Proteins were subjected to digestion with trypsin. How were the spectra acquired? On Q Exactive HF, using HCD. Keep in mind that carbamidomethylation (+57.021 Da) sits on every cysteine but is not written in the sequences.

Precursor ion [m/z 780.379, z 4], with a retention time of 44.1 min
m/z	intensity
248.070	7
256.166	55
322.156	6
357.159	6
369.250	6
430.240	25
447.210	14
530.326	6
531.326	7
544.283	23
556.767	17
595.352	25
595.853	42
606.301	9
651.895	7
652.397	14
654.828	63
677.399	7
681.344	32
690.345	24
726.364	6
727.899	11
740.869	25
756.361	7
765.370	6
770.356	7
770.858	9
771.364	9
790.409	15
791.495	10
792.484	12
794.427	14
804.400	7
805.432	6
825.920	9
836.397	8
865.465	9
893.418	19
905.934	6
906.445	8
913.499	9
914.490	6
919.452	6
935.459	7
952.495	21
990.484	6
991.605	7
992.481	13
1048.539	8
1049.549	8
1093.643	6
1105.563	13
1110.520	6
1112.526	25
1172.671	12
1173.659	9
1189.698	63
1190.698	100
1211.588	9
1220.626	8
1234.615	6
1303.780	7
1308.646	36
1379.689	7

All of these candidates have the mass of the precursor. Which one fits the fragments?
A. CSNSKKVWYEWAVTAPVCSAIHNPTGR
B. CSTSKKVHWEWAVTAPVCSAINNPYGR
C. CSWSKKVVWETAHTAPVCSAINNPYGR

A, i.e. CSNSKKVWYEWAVTAPVCSAIHNPTGR. Matched b and y fragment ions: 22 for A, 2 for B and 2 for C.

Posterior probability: 99%
Peaks accounted for:
- 430.240: y4
- 544.283: y5
- 681.344: y6
- 794.427: y7
- 865.465: y8
- 952.495: y9
- 1112.526: y10
- 556.767: y10²⁺
- 1211.588: y11
- 606.301: y11²⁺
- 1308.646: y12
- 654.828: y12²⁺
- 1379.689: y13
- 690.345: y13²⁺
- 740.869: y14²⁺
- 790.409: y15²⁺
- 825.920: y16²⁺
- 248.070: b2
- 804.400: b7
- 990.484: b8
- 770.356: b12²⁺
- 905.934: b15²⁺
- 357.159: PVC internal
- 770.858: b12²⁺ M+1
- 771.364: b12²⁺ M+2